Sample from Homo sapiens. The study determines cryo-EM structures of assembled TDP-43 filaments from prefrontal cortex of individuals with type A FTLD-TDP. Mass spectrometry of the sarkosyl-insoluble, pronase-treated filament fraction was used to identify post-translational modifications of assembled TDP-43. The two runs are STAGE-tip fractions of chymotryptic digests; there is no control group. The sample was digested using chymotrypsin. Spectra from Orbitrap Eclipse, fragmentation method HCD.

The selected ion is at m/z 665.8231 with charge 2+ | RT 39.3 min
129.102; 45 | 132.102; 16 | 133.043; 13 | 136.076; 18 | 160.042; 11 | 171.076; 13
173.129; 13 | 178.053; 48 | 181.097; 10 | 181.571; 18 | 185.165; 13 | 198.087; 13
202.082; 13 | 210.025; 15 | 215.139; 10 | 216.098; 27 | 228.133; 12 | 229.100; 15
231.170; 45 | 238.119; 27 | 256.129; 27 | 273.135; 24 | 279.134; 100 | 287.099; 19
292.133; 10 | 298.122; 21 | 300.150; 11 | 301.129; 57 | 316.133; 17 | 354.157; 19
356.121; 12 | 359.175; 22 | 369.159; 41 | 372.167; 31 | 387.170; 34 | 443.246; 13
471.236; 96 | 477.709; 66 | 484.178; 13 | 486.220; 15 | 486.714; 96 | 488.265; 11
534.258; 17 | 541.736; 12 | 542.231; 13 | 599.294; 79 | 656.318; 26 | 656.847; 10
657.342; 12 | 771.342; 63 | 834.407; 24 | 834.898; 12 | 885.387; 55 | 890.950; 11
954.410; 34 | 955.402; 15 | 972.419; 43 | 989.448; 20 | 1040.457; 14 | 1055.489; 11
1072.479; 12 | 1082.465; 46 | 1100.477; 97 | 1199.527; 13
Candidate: HYAVQGDNSQVL
Certainty: 0.99
Close rivals: none in contention
Mods: none; Molecular formula: C57H87N17O20; Calculated monoisotopic mass: 1329.6313 Da; Backbone bonds with an ion: 10 of 11; Protein: 85/88 kDa calcium-independent phospholipase A2 (PLA2G6, O60733); Location: 191-202; Species: Homo sapiens
Ion assignments: y1 +L (132.102); y2 +V (231.170); b2 +HY (301.129); b3 +A (372.167); b4 +V (471.236); b5 +Q (599.294); b6 +G (656.318); b7 +D (771.342); b8 +N (885.387); b9 +S (972.419); b9^2+ (486.714); b10 +Q (1100.477); b3-H2O (354.157); b9-H2O (954.410); b9-H2O^2+ (477.709); b10-H2O (1082.465); b10-H2O^2+ (541.736); b10-NH3^2+ (542.231); a2 (273.135); a10 (1072.479); int. SQ-H2O (198.087); int. NS (202.082); int. SQ (216.098); int. VQ (228.133); int. GDN (287.099); Y immonium (136.076)